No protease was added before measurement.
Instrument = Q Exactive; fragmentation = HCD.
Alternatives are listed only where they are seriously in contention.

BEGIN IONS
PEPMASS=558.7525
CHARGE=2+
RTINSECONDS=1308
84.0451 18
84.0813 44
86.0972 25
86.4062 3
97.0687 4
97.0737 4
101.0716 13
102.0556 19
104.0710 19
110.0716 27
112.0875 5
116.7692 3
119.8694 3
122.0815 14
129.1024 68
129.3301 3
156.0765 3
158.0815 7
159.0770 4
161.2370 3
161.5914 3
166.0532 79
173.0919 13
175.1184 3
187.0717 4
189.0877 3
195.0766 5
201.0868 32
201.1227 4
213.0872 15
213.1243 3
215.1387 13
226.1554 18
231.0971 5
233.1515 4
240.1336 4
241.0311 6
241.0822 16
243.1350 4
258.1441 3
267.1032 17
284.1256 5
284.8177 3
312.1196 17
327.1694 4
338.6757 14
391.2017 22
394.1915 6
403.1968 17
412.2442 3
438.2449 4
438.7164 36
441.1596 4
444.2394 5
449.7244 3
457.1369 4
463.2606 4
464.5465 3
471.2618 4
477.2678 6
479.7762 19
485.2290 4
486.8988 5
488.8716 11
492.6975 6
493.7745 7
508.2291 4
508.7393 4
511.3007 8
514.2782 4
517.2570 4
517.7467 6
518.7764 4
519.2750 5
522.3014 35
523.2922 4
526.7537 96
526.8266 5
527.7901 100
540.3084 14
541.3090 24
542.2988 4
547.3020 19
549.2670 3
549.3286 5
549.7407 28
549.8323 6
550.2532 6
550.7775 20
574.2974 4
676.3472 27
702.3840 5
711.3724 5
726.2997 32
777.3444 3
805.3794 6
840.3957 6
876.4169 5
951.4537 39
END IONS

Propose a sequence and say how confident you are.
(pyro)-QEAEERPKM(ox)
ID confidence: high

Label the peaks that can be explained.
166.0532 [y(1)] | 391.2017 [y(3)] | 547.3020 [y(4)] | 676.3472 [y(5)] | 338.6757 [y(5)^2] | 805.3794 [y(6)] | 403.1968 [y(6)^2] | 876.4169 [y(7)] | 438.7164 [y(7)^2] | 241.0822 [b(2)] | 312.1196 [b(3)] | 441.1596 [b(4)] | 726.2997 [b(6)] | 951.4537 [b(8)] | 394.1915 [y(6)-H2O^2] | 84.0451 [a(1)] | 213.0872 [a(2)] | 284.1256 [a(3)] | 526.7537 [p-CH4SO^2] | 549.7407 [p-H2O^2] | 511.3007 [int. ERPK] | 84.0813 [K-NH3 immonium] | 101.0716 [Q immonium] | 102.0556 [E immonium] | 112.0875 [R-NH3 immonium]

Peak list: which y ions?
y1, y3, y4, y5, y6 and y7.